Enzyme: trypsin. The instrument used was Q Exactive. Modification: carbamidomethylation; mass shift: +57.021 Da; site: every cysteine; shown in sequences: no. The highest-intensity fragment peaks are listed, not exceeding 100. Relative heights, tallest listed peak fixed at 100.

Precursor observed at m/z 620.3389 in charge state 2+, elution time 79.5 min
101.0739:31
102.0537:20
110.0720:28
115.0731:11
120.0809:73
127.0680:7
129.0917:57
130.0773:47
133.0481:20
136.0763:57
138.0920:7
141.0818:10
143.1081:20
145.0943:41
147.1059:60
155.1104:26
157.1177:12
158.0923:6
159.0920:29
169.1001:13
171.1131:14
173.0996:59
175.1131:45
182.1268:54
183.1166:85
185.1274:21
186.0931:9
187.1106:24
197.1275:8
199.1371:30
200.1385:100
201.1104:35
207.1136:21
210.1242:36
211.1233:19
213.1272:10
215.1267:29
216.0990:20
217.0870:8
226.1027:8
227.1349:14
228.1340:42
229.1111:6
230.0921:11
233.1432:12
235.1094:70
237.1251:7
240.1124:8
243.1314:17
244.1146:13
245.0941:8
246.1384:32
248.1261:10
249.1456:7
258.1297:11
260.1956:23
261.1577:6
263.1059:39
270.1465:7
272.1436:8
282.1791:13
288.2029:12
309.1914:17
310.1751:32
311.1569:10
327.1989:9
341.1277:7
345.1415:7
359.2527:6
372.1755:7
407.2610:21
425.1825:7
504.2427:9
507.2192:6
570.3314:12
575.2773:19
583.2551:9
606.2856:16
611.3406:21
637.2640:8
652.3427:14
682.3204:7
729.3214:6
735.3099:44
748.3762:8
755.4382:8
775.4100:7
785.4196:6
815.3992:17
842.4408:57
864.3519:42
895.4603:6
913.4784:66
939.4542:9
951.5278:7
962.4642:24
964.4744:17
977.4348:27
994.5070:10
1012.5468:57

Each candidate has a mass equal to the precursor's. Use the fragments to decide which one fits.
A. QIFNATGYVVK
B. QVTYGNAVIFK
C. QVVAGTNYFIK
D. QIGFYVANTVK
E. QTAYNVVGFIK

C = QVVAGTNYFIK. Tally of matched b and y ions: 1 for A, 3 for B, 9 for C, 1 for D and 3 for E.

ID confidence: 99%
Fragment assignments: 120.08 imm(F), 136.08 imm(Y), 200.14 a2, 210.12 b2-18, 228.13 b2, 260.20 y2, 309.19 b3-18, 310.18 b3-17, 327.20 b3, 407.26 y3, 425.18 int. NYF, 570.33 y4, 611.34 p-18^2+, 652.34 b7-18, 785.42 y6, 815.40 b8-18, 842.44 y7, 895.46 y8-18, 913.48 y8, 962.46 b9-18, 1012.55 y9